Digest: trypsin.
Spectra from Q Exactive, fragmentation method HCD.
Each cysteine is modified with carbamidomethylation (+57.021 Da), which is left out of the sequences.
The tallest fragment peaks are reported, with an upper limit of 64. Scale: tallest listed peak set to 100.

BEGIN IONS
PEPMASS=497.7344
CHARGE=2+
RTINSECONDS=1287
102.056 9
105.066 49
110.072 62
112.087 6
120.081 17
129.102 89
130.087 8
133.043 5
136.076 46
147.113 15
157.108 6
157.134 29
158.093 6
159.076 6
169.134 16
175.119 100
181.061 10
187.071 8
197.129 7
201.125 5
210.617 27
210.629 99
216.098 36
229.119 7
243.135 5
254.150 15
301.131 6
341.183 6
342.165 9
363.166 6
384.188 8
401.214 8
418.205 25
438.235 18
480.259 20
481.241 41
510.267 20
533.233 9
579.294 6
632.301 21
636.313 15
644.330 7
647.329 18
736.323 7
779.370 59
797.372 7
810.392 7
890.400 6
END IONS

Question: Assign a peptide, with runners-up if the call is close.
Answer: SQFVDNER (0.98)

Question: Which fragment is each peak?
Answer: 175.119 [y1], 418.205 [y3], 533.233 [y4], 632.301 [y5], 779.370 [y6], 216.098 [b2], 363.166 [b3], 157.108 [y1-H2O], 158.093 [y1-NH3], 890.400 [y7-NH3], 102.056 [imm. E], 112.087 [imm. R-NH3], 120.081 [imm. F]

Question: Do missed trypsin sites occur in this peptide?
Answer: No missed sites.

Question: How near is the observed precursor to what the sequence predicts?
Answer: A theoretical m/z of 497.7331 puts the error at +2.7 ppm.

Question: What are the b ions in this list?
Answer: b2 and b3.

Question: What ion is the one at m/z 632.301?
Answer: The peak at m/z 632.301 is assigned to y5, which represents the last 5 residues (VDNER), charge 1+.